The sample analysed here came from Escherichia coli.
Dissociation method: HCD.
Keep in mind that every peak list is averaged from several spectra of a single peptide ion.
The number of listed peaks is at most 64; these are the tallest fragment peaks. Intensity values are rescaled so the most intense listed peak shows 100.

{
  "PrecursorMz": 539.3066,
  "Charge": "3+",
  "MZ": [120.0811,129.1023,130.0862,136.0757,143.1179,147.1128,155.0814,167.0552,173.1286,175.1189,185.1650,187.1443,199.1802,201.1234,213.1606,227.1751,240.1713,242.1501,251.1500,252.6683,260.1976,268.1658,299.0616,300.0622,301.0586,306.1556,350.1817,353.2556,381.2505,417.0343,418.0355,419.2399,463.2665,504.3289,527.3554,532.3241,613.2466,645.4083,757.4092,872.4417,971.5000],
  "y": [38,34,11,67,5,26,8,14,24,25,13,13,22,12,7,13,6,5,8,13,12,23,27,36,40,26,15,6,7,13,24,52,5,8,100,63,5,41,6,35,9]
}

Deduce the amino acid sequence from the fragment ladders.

The uncharged mass of the precursor at m/z 539.3066 (3+) is 1614.898 Da.

y ions in order from the C-terminus, measured from water plus a proton (19.018):
y1 147.1128: +128.0950 = K
y2 260.1976: +113.0848 = L/I
y ion 527.3554: +267.1578 = an open gap
y ion 757.4092: +230.0538 = a mass that would fit D + D
y ion 872.4417: +115.0325 = D
y ion 971.5000: +99.0583 = V
Last y ion to whole peptide (MH+): 644.41 = an open gap

b series from the N-terminal end, starting value H+ (1.007):
b ion 306.1556: +305.1483 = an open gap
b ion 419.2399: +113.0843 = L/I
b ion 532.3241: +113.0842 = L/I
b ion 645.4083: +113.0842 = L/I

So far the sequence reads <gap 305.1483>LLLVD<gap 230.0538><gap 267.1578>LK, with masses in place of the unread parts. Mass does not tell L from I, so L stands for either.

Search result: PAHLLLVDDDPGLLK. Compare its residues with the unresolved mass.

305.1483 Da is PAH, whose residues add up to 305.149.
230.0538 Da is DD, whose residues add up to 230.054.
267.1578 Da is PGL, whose residues add up to 267.158.
Its calculated mass is 1614.898 Da, and the precursor gives 1614.898.

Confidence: high
Peak identities: 147.1128 [y1], 260.1976 [y2], 187.1443 [y3^2], 527.3554 [y5], 757.4092 [y7], 872.4417 [y8], 971.5000 [y9], 306.1556 [b3], 419.2399 [b4], 532.3241 [b5], 645.4083 [b6], 129.1023 [y1-H2O], 130.0862 [y1-NH3], 504.3289 [a5], 155.0814 [internal-PG], 185.1650 [internal-LV-CO], 199.1802 [internal-LL-CO], 213.1606 [internal-LV], 227.1751 [internal-LL], 251.1500 [internal-HL], 268.1658 [internal-PGL], 381.2505 [internal-PGLL]